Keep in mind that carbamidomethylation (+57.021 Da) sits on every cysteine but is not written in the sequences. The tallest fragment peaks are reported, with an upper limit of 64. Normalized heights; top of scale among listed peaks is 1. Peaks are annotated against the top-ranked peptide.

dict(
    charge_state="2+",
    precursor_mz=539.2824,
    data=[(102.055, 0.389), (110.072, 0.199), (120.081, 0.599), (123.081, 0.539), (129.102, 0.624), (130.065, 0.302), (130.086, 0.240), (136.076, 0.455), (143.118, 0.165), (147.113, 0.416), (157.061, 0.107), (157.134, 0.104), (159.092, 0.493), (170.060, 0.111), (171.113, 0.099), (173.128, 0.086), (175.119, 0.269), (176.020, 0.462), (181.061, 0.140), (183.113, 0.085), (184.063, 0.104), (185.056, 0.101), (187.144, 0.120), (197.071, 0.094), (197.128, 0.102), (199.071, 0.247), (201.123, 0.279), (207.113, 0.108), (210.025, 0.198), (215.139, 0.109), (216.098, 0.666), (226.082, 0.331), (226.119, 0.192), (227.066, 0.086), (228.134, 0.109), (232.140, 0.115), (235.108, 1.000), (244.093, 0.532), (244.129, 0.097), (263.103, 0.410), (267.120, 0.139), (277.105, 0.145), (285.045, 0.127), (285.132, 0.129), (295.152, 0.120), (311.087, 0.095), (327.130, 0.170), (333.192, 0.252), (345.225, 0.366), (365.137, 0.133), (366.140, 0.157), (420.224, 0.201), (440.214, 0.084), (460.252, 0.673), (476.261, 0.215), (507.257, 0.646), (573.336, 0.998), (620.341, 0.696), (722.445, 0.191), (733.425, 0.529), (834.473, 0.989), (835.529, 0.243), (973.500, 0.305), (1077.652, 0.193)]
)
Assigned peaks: 147.11 (y1 +K), 333.19 (y2 +W), 420.22 (y3 +S), 507.26 (y4 +S), 620.34 (y5 +L), 733.43 (y6 +L), 834.47 (y7 +T), 244.09 (b2 +NE), 129.10 (y1-H2O), 130.09 (y1-NH3), 226.08 (b2-H2O), 227.07 (b2-NH3), 327.13 (b3-H2O), 440.21 (b4-H2O), 216.10 (a2), 102.06 (Imm-E), 159.09 (Imm-W)
Assignment: NETLLSSWK
Est. probability: 99%
Modifications: none | Elemental formula: C48H76N12O16 | Matched intensity: 39% | Source protein: Bifunctional fucokinase/fucose pyrophosphorylase (LOC104228145, A0A1U7WNI1) | Precursor neutral mass: 1076.550 Da | Order not fixed by the main ion series: N1-E2

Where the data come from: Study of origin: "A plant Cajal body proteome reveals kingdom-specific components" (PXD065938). Sample species: Nicotiana benthamiana. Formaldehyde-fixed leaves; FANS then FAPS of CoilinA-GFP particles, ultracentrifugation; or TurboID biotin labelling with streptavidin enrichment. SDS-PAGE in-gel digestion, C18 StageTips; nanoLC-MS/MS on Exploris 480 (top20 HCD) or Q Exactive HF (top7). Experimental condition: material: leaf; extract: streptavidin-enriched biotinylated proteins; treatment: biotin labelling; method: Q Exactive HF, top7; pooled peak list. Enzyme: trypsin. Note that fragments of known charge are reported as if singly charged.